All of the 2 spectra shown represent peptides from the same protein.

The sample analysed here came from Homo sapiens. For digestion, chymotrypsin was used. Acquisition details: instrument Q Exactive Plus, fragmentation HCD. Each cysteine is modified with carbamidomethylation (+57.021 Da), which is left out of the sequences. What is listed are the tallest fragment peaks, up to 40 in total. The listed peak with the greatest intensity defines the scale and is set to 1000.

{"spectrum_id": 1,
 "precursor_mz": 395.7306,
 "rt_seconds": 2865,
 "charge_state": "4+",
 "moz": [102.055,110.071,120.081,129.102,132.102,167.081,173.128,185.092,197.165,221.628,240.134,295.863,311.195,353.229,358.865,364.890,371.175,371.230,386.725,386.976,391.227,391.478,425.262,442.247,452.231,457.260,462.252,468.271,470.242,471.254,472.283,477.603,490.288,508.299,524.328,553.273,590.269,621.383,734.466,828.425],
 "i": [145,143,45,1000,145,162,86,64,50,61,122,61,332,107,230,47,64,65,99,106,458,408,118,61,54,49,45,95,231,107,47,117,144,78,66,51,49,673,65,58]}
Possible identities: {"EMKVTEKIPVRHL": "very high, 99%"}
Matched peaks: 132.102: y1+, 425.262: y3+, 524.328: y4+, 621.383: y5+, 311.195: y5++, 734.466: y6+, 364.890: y9+++, 371.175: b3-H2O+, 470.242: b4-H2O+, 828.425: b7-H2O+, 471.254: b8-H2O++, 102.055: a1+, 391.227: prec-H2O++++, 391.478: prec-NH3++++, 353.229: PVR internal, 371.230: EKI internal, 490.288: PVRH internal, 110.071: H immonium

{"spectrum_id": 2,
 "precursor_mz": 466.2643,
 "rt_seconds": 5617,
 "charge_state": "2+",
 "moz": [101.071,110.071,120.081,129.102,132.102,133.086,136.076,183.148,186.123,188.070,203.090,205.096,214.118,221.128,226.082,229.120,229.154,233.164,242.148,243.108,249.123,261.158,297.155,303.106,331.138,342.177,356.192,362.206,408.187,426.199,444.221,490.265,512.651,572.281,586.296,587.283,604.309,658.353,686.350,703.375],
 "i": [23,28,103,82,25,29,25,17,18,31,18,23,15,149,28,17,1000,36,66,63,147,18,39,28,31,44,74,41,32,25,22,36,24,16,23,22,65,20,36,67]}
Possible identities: {"TFIQNVPL": "very high, 99%"}
Matched peaks: 132.102: y1+, 229.154: y2+, 249.123: b2+, 362.206: b3+, 490.265: b4+, 604.309: b5+, 703.375: b6+, 586.296: b5-H2O+, 587.283: b5-NH3+, 686.350: b6-NH3+, 221.128: a2+, 186.123: NV-CO internal, 214.118: NV internal, 233.164: FI-CO internal, 242.148: IQ internal, 243.108: QN internal, 261.158: FI internal, 342.177: QNV internal, 356.192: IQN internal, 101.071: Q immonium, 120.081: F immonium

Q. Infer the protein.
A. Heterogeneous nuclear ribonucleoprotein U (HNRNPU, Q00839).

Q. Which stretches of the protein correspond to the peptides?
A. EMKVTEKIPVRHL (337-349), TFIQNVPL (474-481).

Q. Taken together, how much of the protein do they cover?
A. Together they cover 21 out of 825 residues (3%).